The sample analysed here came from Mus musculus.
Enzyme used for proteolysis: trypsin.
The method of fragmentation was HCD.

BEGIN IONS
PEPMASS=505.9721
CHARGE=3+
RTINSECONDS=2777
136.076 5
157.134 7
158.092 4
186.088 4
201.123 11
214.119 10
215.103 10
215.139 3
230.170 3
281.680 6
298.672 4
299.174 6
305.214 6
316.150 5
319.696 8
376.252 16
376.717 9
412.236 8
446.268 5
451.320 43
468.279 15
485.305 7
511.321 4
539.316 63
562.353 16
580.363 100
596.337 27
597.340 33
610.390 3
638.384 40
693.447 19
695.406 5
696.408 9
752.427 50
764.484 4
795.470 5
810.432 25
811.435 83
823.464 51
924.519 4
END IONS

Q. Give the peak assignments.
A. 451.320 = y1; 580.363 = y2; 693.447 = y3; 764.484 = y4; 376.252 = b1; 539.316 = b2; 638.384 = b3; 752.427 = b4; 823.464 = b5; 562.353 = y2-18; 281.680 = y2-18^2; 511.321 = a2; 610.390 = a3; 795.470 = a5; 158.092 = int. NA-28; 186.088 = int. NA; 214.119 = int. VN; 299.174 = int. NAI; 136.076 = imm. Y; 305.214 = intact tag

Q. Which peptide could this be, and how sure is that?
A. {"(tmtpro)-AYVNAIEK(tmtpro)": "confident, 99%"}

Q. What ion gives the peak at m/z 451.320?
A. It is y1 at m/z 451.320: the last residue (K), charge 1+.

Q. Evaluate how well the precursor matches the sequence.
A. The error is -0.6 ppm relative to the theoretical m/z of 505.9724.

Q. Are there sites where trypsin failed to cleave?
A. There are none.